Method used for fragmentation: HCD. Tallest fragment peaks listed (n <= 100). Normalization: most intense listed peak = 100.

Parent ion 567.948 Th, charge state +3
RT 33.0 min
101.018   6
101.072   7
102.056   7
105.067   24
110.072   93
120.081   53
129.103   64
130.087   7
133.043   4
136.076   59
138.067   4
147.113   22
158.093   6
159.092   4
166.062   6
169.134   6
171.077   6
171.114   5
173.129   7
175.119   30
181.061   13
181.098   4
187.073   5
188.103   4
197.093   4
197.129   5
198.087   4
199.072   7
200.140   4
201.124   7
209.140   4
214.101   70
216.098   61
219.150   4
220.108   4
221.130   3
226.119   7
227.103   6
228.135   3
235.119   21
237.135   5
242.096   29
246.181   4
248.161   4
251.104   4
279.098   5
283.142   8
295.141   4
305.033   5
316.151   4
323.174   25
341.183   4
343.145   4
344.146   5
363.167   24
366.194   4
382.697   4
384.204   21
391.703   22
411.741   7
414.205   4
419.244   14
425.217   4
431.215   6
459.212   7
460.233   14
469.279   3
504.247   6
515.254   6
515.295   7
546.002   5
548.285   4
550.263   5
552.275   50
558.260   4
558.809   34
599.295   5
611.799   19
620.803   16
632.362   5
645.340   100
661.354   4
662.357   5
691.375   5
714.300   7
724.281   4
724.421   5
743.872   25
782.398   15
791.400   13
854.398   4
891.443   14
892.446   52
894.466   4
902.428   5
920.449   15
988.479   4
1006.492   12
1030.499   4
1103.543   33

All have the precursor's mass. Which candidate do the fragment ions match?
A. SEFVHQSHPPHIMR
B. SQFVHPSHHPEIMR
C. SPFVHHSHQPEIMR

B fits best. The counts of b and y ions that match are 2 for A, 16 for B and 5 for C.

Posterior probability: 0.99
Peak annotations:
101.072 immonium Q
102.056 immonium E
110.072 immonium H
120.081 immonium F
158.093 y1-NH3
175.119 y1
188.103 a2
198.087 b2-H2O
199.072 b2-NH3
209.140 internal VH-CO
216.098 b2
227.103 internal PE
235.119 internal HP
237.135 internal VH
323.174 y5++
363.167 b3
382.697 y6-H2O++
384.204 internal FVH
391.703 y6++
419.244 y3
459.212 internal HPSH
460.233 y7++
548.285 y4
552.275 y9++
599.295 b5
611.799 y10-H2O++
620.803 y10++
645.340 y5
743.872 y12++
782.398 y6
902.428 b8-H2O
988.479 y8-H2O
1006.492 y8
1103.543 y9